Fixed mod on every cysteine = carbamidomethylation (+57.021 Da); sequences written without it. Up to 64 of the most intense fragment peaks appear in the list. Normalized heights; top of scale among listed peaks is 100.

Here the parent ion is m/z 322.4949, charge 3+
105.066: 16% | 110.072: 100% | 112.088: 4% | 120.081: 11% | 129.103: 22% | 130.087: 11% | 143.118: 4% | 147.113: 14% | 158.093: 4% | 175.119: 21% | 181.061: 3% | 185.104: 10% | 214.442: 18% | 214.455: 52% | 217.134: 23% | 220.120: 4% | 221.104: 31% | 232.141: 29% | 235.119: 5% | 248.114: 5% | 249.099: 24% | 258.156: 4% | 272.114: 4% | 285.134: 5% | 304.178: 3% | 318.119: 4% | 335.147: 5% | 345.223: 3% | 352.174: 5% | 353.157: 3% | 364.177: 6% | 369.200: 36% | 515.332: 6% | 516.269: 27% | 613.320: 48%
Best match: SQHPFHGR
ID confidence: 0.99
Mods: none; Chemical formula: C42H60N16O11; Calculated mass: 964.4627 Da; Precursor error: +0.1 ppm; Share of listed intensity explained: 55%; Backbone bonds with an ion: 5 of 7; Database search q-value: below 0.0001; Protein: Ubiquitin carboxyl-terminal hydrolase 30 (USP30, Q70CQ3); Protein's organism: Homo sapiens
Annotation: 110.072 -> imm(H), 613.320 -> y5, 369.200 -> y3, 232.141 -> y2, 516.269 -> y4, 175.119 -> y1, 120.081 -> imm(F), 185.104 -> y3 2+, 285.134 -> int(FH), 335.147 -> b3-H2O, 235.119 -> int(HP), 352.174 -> y3-NH3, 158.093 -> y1-NH3, 112.088 -> imm(R-NH3), 353.157 -> b3

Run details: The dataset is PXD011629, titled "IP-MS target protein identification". Conditions of this sample: material: SDS-PAGE gel band of immunoprecipitate; treatment: immunoprecipitation with monoclonal antibody; extract: antibody pull-down, in-gel digest. The digesting enzyme was trypsin. The experiment used HCD for fragmentation.